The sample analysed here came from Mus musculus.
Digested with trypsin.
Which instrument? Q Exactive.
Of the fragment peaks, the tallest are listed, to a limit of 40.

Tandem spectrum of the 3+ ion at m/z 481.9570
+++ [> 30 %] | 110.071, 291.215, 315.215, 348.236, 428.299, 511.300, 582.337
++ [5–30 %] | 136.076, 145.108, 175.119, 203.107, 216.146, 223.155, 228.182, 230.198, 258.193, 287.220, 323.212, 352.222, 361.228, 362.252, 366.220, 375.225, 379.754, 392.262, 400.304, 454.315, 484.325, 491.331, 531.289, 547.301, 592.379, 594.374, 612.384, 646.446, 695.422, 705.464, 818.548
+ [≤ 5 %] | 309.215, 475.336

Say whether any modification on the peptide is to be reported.
Yes, it carries an iTRAQ 4-plex tag on the N-terminus and an iTRAQ 4-plex tag on K11.

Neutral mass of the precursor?
Applying (m/z − 1.00728) × 3 yields 1442.849 Da.

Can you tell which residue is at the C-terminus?
Lysine, K.

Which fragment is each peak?
110.071: immonium H; 136.076: immonium Y; 145.108: whole tag; 216.146: b1; 287.220: a2; 291.215: y1; 315.215: b2; 348.236: y2; 366.220: b6-H2O 2+; 375.225: b6 2+; 400.304: a3; 428.299: b3; 511.300: y3; 582.337: y4; 594.374: b5-H2O; 612.384: b5; 695.422: y5

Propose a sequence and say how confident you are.
(+144.10)-AVIPSHLAYGK(+144.10)
Probability correct: 0.99
Other candidates: none close

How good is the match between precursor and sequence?
We calculate m/z 481.9569, so the error is +0.2 ppm.

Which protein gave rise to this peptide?
Peptidyl-prolyl cis-trans isomerase FKBP11 (Fkbp11, Q9D1M7), residues 111 to 121.

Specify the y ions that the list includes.
y1, y2, y3, y4 and y5.

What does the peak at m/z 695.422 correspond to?
At m/z 695.422 the ion is y5, which denotes the last 5 residues (LAYGK), charge 1+.